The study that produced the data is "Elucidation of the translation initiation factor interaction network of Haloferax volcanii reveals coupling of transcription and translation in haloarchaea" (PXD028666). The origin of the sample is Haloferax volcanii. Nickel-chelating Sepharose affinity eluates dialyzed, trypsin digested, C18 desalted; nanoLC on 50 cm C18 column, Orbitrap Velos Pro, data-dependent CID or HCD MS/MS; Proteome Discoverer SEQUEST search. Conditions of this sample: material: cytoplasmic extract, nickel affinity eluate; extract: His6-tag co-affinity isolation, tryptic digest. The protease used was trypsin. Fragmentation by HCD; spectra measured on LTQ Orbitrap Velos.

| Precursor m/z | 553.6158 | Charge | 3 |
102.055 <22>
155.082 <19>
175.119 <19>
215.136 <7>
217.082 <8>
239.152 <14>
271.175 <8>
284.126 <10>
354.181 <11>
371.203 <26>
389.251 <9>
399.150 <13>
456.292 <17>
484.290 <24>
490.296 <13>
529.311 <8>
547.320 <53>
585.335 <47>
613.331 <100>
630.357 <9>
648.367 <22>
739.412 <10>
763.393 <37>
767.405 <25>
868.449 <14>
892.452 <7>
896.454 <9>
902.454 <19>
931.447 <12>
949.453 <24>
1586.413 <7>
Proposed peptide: VRDLEPGEDTGTTIR, almost certain
Mods: none | Chemical formula: C68H115N21O27 | Calculated mass: 1657.8271 Da | Bond coverage: 11 of 14 | Protein: DNA gyrase subunit B (gyrB, D4GZ01) | Position in protein: 159-173 | Species: Haloferax volcanii | Order taken from the database: V1-D3, T13-I14
Peak labels: 102.055 [immonium E], 155.082 [internal PG], 175.119 [y1], 217.082 [internal DT], 239.152 [b2-NH3], 271.175 [y2-NH3], 284.126 [internal EPG], 354.181 [b3-NH3], 371.203 [b3], 389.251 [y3], 399.150 [internal PGED], 456.292 [a4], 484.290 [b4], 490.296 [y4], 529.311 [y5-H2O], 547.320 [y5], 585.335 [a5], 613.331 [b5], 630.357 [y6-H2O], 648.367 [y6], 739.412 [a7], 763.393 [y7], 767.405 [b7], 868.449 [a8], 896.454 [b8], 931.447 [y9-H2O], 949.453 [y9]